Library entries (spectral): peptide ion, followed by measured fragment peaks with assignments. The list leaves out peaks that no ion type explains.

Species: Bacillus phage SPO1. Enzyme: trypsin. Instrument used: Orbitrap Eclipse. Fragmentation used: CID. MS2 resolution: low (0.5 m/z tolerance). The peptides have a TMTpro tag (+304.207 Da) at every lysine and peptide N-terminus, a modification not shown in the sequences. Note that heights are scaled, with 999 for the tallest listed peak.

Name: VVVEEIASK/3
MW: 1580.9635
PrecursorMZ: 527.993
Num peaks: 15
352.74 38 y4-H2O++
430.77 142 b5++
451.13 300 y1
452.08 68 y1 isotope
478.04 20 b6-H2O++
487.24 999 b6++
521.84 74 p-H2O+++
538.12 296 y2
539.13 41 y2 isotope
565.98 500 b8++
591.05 54 y3-H2O
609.05 154 y3
610.14 31 y3 isotope
860.27 121 b5
861.32 22 b5 isotope
Estimated confidence: 98%

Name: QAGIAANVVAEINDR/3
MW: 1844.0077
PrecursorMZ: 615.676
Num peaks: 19
404.14 247 y3
408.69 136 y7++ or b6++
465.66 373 b7++
515.03 968 y9++ or b8++
517.06 264 y4
518.11 65 y4 isotope
555.84 370 b9-H2O++
561.15 34 b3
564.96 999 b9++
600.38 649 b10++
646.02 215 y5
665.02 482 b11++
674.12 86 b4
675.20 33 b4 isotope
716.99 302 y6
718.01 177 y6 isotope
721.57 616 b12++
745.23 53 b5
816.04 447 y7 or b6
Estimated confidence: 99%

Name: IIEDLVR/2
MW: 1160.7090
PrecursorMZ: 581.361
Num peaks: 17
175.09 51 y1
387.23 439 y3
388.19 93 y3 isotope
390.19 139 a1
418.15 999 b1
502.27 188 y4
531.16 82 b2
532.23 25 b2 isotope
572.15 113 p-H2O++
660.12 117 b3
661.19 21 b3 isotope
744.16 108 y6
745.03 23 y6 isotope
775.21 619 b4
888.28 123 b5
889.13 20 b5 isotope
987.31 101 b6
Estimated confidence: 98%

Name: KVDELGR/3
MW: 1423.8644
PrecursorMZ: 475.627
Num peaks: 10
174.97 67 y1
345.06 493 y3
369.12 76 b1++
456.07 323 y4-H2O
457.02 74 y4-H2O isotope
469.54 153 p-H2O+++
540.68 999 b4++
597.46 302 b5++
625.91 492 b6++
688.08 75 y6
Estimated confidence: 98%

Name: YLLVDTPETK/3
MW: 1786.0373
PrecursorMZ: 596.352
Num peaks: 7
451.16 783 y1
452.14 57 y1 isotope
538.63 999 y7-H2O++
552.61 72 y2
553.83 255 b7++
581.70 104 b2
668.51 583 b9++
Estimated confidence: 90%